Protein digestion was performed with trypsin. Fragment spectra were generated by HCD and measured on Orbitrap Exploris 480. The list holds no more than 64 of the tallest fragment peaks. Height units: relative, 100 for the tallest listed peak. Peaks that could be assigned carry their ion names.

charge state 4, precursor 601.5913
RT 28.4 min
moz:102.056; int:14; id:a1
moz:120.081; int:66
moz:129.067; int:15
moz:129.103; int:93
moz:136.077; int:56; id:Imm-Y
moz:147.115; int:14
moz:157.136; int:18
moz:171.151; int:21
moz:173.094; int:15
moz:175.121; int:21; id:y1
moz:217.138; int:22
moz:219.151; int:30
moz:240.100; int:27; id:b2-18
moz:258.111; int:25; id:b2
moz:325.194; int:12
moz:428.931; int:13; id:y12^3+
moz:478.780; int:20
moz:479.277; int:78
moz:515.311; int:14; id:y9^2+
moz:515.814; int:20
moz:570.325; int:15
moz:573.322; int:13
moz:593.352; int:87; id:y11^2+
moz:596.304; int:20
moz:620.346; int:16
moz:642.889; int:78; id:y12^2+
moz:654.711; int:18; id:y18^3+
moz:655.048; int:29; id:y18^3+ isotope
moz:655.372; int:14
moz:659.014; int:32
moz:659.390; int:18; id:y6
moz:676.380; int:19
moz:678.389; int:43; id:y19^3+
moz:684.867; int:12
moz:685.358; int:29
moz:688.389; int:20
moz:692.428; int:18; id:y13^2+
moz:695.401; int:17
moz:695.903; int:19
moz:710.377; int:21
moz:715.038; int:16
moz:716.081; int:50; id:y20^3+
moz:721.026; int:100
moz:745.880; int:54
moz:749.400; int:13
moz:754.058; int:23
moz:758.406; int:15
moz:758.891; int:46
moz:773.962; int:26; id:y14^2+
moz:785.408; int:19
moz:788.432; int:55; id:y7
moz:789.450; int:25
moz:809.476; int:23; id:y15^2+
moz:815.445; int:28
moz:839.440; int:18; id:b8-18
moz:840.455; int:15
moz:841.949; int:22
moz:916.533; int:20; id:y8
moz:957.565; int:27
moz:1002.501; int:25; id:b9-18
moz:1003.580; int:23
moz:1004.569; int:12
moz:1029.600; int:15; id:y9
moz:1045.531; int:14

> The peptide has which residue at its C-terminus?
Arginine, i.e. R.

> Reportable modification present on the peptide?
No reportable modification.

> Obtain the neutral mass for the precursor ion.
2402.336 Da [(m/z − 1.00728) × 4].

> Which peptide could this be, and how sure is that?
#1 EQLATDKAYVVGVLKEGAEKVR (very strong)

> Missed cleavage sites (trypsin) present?
3 skipped, after K7, K15 and K20.